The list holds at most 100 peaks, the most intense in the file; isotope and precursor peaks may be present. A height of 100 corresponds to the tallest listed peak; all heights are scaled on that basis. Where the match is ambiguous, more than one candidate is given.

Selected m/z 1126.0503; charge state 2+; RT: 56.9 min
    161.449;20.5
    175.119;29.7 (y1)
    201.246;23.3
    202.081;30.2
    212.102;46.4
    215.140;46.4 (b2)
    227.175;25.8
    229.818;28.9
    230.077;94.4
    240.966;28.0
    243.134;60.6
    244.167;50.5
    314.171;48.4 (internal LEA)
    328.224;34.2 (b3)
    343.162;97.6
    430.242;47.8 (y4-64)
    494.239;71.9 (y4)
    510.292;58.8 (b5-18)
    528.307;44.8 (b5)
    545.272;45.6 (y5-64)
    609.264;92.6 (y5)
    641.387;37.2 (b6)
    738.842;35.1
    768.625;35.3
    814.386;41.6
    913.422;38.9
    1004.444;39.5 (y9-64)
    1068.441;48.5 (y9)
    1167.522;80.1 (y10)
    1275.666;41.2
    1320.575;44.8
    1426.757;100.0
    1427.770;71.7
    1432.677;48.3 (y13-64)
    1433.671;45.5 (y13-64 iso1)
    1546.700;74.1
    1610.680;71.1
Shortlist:
#1 TILEALNTDLVC(cam)DAIN(deam)TAM(ox)R (90%)
Mods: carbamidomethylation on C12, deamidation on N16 and oxidation on M19 | Formula: C93H159N25O35S2 | Calculated monoisotopic mass: 2250.0872 Da | Mass error: -0.5 ppm | Backbone bonds with an ion: 9 of 19 | Stretches of unproven order: T1-I2, E4-A5, N7-L10, C12-I15, T17-M19

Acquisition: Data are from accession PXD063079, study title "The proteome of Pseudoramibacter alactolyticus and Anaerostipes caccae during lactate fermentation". The study covers Anaerostipes caccae and Pseudoramibacter alactolyticus. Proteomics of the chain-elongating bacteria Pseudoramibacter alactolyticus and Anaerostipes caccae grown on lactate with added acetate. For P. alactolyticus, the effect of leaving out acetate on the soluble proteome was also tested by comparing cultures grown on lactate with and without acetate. Sample conditions: material: cells; time: mid-exponential phase. The proteins had been digested by trypsin. Instrument and fragmentation method: Q Exactive, HCD.